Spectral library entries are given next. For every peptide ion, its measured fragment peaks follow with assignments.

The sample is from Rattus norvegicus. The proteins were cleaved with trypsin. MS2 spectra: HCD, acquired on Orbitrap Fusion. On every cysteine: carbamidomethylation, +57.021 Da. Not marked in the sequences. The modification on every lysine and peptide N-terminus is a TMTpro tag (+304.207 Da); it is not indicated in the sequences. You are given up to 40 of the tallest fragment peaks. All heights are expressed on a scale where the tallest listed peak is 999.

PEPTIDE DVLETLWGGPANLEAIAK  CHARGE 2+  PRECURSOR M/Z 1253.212
    173.499=453
    230.170=262
    232.177=67
    233.180=96
    283.140=82 internal-PAN
    305.214=204 tag ion
    388.288=125
    419.238=81
    420.241=999 b1
    451.320=797 y1
    491.314=125 a2
    519.309=601 b2
    522.357=927 y2
    566.235=71
    596.305=62 internal-PANLEA
    604.398=98 a3
    632.394=497 b3
    635.440=411 y3
    679.320=61
    706.478=489 y4
    733.441=98 a4
    761.436=830 b4
    818.457=130
    834.489=97 a5
    835.521=176 y5
    844.473=406 b5-H2O
    862.484=660 b5
    931.543=80
    947.573=146 a6
    948.603=173 y6
    957.557=402 b6-H2O
    975.567=647 b6
    1117.652=72
    1133.651=142 a7
    1161.648=182 b7
    1218.669=175 b8
    1230.738=126 y9
    1275.690=122 b9
    1287.759=112 y10
    1344.780=202 y11
Match confidence: confident